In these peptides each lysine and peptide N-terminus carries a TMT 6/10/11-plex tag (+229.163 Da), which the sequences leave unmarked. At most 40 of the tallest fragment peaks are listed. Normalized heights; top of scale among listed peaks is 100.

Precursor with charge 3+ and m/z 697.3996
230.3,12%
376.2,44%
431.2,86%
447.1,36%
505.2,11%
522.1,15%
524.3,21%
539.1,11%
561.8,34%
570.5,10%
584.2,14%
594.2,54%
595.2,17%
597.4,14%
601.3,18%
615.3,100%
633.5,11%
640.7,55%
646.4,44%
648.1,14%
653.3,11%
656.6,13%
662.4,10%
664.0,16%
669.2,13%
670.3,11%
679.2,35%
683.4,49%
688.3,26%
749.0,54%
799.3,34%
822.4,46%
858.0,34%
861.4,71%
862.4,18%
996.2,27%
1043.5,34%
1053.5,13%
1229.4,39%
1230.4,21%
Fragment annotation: 376.2 -> y1 +K; 447.1 -> y2 +A; 594.2 -> y3 +F; 861.4 -> y6 +PGL; 431.2 -> y6++; 524.3 -> y7++ +W; 646.4 -> y9++ +PF; 799.3 -> b6; 1043.5 -> b8 +PF; 522.1 -> b8++; 1229.4 -> b9 +W; 615.3 -> b9++; 664.0 -> b10++ +P; 749.0 -> b12++ +GL; 822.4 -> b13++ +F; 858.0 -> b14++ +A; 653.3 -> b5-NH3; 683.4 -> b11-H2O++; 595.2 -> y3 M+1; 862.4 -> y6 M+1; 1230.4 -> b9 M+1
Likeliest peptide: AGVNVEPFWPGLFAK
How sure: 0.99
Modified residues: only the fixed ones
Precursor mass error: +0.2 ppm
Matched intensity: 70%
Backbone bonds with an ion: 7 of 14
Organism: Homo sapiens
Specificity: one end was not made by the enzyme

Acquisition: Sample: Homo sapiens. Cell lysis, anti-V5 immunoprecipitation on Protein G beads, on-bead trypsin/LysC digestion, TMT11-plex labelling, high-pH reversed-phase fractionation into 4 fractions; EASY-nLC 1200 with Orbitrap Fusion Lumos, MS3 SPS. Sample conditions: strain: WM3918; material: melanoma cells; genotype: CRKL overexpression; extract: anti-V5 immunoprecipitation; multiplexed groups: V5-tagged CRKL bait (6 replicates) and untagged CRKL control (5 replicates). For digestion, trypsin was used. How were the spectra acquired? On Orbitrap Fusion Lumos, using CID. The fragment scans are low resolution (about ±0.5 m/z).